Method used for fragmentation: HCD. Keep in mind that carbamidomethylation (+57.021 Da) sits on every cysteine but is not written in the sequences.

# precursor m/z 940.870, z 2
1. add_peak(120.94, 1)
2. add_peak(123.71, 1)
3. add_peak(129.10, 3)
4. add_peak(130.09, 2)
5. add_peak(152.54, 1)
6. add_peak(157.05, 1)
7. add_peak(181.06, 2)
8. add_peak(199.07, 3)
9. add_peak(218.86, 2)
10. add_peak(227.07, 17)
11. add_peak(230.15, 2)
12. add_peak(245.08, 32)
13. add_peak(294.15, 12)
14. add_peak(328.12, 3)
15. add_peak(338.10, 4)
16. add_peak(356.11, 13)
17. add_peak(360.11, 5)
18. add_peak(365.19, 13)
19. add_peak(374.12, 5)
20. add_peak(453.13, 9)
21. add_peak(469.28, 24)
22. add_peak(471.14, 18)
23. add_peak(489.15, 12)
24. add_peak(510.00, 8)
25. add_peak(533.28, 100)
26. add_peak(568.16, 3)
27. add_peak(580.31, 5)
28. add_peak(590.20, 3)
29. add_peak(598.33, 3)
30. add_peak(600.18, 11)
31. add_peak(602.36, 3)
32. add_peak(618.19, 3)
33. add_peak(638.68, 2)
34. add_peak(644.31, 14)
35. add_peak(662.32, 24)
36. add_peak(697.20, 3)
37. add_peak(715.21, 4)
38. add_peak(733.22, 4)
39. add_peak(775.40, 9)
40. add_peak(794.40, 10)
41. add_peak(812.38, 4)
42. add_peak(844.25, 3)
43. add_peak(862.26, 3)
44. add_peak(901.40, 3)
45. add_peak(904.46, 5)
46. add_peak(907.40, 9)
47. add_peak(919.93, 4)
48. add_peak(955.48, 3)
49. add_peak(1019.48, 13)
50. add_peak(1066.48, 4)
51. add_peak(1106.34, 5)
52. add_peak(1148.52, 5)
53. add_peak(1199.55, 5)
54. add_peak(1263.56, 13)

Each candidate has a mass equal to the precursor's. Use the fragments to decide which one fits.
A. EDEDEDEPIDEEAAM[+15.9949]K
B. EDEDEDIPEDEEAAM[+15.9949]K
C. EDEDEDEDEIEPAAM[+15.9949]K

Result: C, EDEDEDEDEIEPAAM[+15.9949]K.

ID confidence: high, 99%
Matched peaks: y5 533.28, b2 245.08, y6 662.32, y5-CH4SO 469.28, b4-H2O 471.14, b2-H2O 227.07, y6-H2O 644.31, y3 365.19, y11 1263.56, b3-H2O 356.11, y9 1019.48, b4 489.15, y2 294.15, b5-H2O 600.18, y7 775.40, b3 374.12, y11-CH4SO 1199.55, y8 904.46, y10 1148.52, b9 1106.34, internal-DED 360.11, b6-H2O 715.21, b6 733.22, b7-H2O 844.25, y9-CH4SO 955.48, b5 618.19, y1-H2O 129.10, b7 862.26, a5 590.20, y2-CH4SO 230.15, y1-NH3 130.09